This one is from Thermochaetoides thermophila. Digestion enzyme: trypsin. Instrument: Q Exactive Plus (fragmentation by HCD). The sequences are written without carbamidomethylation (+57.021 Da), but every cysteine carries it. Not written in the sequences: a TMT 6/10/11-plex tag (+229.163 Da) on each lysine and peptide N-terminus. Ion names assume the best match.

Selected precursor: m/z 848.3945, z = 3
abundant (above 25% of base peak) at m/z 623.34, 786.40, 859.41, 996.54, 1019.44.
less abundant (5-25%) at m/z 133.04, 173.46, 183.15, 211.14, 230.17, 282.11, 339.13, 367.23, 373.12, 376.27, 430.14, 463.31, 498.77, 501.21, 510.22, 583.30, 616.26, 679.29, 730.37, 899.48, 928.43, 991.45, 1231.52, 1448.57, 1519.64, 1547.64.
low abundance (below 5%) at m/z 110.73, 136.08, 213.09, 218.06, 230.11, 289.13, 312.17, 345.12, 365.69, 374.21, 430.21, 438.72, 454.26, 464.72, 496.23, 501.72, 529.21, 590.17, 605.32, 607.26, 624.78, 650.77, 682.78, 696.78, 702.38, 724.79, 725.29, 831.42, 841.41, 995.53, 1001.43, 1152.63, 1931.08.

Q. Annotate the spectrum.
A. [(133.04, "C(cam) immonium"), (136.08, "Y immonium"), (183.15, "internal PL-CO"), (211.14, "internal PL"), (213.09, "internal PD"), (218.06, "internal CG"), (230.17, "whole tag"), (312.17, "y3²⁺"), (365.69, "b4²⁺"), (367.23, "b1"), (373.12, "internal CPD"), (374.21, "internal PLY"), (376.27, "y1"), (430.14, "internal PDCG"), (430.21, "b5²⁺"), (454.26, "b2"), (463.31, "y2"), (498.77, "y6²⁺"), (510.22, "b6²⁺"), (529.21, "internal PDCGV"), (583.30, "b3"), (605.32, "y3-H2O"), (607.26, "b8-H2O²⁺"), (616.26, "b8²⁺"), (623.34, "y3"), (702.38, "a4"), (724.79, "b10²⁺"), (725.29, "b10²⁺ 13C"), (730.37, "b4"), (786.40, "y4"), (831.42, "a5"), (841.41, "b5-H2O"), (859.41, "b5"), (899.48, "y5"), (991.45, "a6"), (996.54, "y6"), (1001.43, "b6-H2O"), (1019.44, "b6"), (1152.63, "y8"), (1231.52, "b8"), (1448.57, "b10"), (1519.64, "a11"), (1547.64, "b11")]

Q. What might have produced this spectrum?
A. HSEFECPDCGVPLYCSK (secure, 99%)

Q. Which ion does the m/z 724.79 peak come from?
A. The signal at m/z 724.79 is annotated b10²⁺: the first 10 residues (HSEFECPDCG), charge 2+.

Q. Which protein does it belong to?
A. Uncharacterized protein (CTHT_0024080, G0S549, Chaetomium thermophilum), residues 153 to 169.

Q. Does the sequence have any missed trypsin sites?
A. No missed cleavages.